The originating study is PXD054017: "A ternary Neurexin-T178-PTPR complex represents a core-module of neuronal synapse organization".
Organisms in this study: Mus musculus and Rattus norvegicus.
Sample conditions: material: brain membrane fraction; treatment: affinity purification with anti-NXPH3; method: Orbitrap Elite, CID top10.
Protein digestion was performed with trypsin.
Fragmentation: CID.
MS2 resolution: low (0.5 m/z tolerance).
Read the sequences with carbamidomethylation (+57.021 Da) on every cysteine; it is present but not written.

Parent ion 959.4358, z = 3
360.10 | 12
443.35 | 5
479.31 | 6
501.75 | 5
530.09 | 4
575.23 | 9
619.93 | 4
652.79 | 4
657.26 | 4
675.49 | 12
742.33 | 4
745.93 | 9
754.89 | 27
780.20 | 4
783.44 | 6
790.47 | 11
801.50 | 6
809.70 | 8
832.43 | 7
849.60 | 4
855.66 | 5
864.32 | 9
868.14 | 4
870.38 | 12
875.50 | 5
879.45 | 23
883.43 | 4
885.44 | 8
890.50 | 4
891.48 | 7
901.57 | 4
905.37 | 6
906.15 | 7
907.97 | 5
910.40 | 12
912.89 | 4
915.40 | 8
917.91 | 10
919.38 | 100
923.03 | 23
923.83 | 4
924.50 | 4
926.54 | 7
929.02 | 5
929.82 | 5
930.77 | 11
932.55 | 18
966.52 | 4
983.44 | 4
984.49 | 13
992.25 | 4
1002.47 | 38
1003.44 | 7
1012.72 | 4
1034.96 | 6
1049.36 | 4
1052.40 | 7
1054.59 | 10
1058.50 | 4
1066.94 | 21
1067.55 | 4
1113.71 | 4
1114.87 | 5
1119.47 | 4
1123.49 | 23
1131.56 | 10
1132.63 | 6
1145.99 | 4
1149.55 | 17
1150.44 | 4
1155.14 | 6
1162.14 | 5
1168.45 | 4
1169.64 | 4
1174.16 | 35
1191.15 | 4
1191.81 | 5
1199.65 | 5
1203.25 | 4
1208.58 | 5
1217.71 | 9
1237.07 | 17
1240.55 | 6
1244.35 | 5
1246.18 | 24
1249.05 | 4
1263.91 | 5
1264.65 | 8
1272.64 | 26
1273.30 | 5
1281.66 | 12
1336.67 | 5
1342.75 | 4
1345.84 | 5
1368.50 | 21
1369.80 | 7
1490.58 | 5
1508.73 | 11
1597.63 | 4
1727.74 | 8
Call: unidentified
Measured neutral mass: 2875.286 Da